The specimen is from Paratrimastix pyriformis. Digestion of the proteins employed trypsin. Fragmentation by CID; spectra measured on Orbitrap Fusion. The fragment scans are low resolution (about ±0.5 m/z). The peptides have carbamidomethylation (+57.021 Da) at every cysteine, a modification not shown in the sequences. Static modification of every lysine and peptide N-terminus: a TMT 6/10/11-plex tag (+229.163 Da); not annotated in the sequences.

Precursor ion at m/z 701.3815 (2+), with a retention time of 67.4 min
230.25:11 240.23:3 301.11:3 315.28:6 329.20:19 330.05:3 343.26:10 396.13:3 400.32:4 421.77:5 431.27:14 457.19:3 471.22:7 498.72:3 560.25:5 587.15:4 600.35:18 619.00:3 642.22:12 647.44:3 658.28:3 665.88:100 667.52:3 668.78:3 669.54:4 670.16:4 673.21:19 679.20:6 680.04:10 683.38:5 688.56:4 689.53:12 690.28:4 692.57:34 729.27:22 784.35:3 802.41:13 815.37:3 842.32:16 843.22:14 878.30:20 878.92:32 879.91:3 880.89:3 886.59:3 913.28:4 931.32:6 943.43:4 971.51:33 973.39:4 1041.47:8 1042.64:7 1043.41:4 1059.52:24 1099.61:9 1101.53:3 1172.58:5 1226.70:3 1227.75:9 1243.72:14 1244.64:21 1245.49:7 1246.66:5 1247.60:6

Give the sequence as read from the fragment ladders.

The precursor at m/z 701.3815, charge 2+, has a neutral mass of 1400.748 Da.

y series, C-terminal end first, starting from the mass of water plus a proton (19.018):
y ion 431.27: +412.25 = unidentified residues
y ion 560.25: +128.98 = E
y ion 673.21: +112.96 = L/I
y ion 802.41: +129.20 = E
y ion 1059.52: +257.11 = possibly A + W, or C(+57.02) + P, or E + Q, or R + T (order not shown)
What is left from the last y ion to MH+: 342.24 = L/I with the terminal +229.16

b series, reading in from the N-terminus, initial value a proton (1.007):
b1 343.26: +342.25 = L/I with the terminal +229.16
b2 471.22: +127.96 = Q
b3 600.35: +129.13 = E
b4 729.27: +128.92 = E
b6 971.51: +242.24 = possibly E + L/I, or N + Q (order not shown)
b7 1099.61: +128.10 = Q
b8 1227.75: +128.14 = Q
What is left from the last b ion to MH+ less water: 156.00 = R

The spectrum is assigned to IQEELEQQR, calculated mass 1400.746 Da. The ladders do not distinguish L from I.

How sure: 0.99
Fragment ions:
y(3)	431.27
y(4)	560.25
y(5)	673.21
y(6)	802.41
y(8)	1059.52
b(1)	343.26
b(2)	471.22
b(3)	600.35
b(4)	729.27
b(6)	971.51
b(7)	1099.61
b(8)	1227.75
y(6)-H2O	784.35
y(8)-H2O	1041.47
a(1)	315.28
p-H2O++	692.57